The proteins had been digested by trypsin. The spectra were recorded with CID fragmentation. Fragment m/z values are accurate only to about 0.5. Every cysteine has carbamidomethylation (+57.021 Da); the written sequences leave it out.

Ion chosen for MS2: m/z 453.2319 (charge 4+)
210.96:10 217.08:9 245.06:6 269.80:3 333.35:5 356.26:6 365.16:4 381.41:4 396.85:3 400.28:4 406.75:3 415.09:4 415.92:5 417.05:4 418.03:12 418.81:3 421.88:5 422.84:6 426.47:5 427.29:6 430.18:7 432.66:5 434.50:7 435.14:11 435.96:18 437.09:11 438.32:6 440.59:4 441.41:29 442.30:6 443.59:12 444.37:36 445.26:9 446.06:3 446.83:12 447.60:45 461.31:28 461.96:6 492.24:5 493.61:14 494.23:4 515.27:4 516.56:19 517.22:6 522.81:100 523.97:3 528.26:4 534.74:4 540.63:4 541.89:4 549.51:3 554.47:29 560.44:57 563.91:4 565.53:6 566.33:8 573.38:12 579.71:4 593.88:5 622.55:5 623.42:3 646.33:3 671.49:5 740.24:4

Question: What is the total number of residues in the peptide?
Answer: Residues: 16.

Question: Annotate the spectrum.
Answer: 461.31 y4+, 573.38 y10++, 493.61 y13+++ +PHV, 522.81 y14+++ +S, 560.44 y15+++ +L, 245.06 b2+ +ML, 566.33 b5+ +SPH, 217.08 a2+

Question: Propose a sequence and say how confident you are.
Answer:
1) MLSPHVLGVDHYNTAR [0.99]

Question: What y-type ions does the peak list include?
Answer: y4, y10, y13, y14 and y15.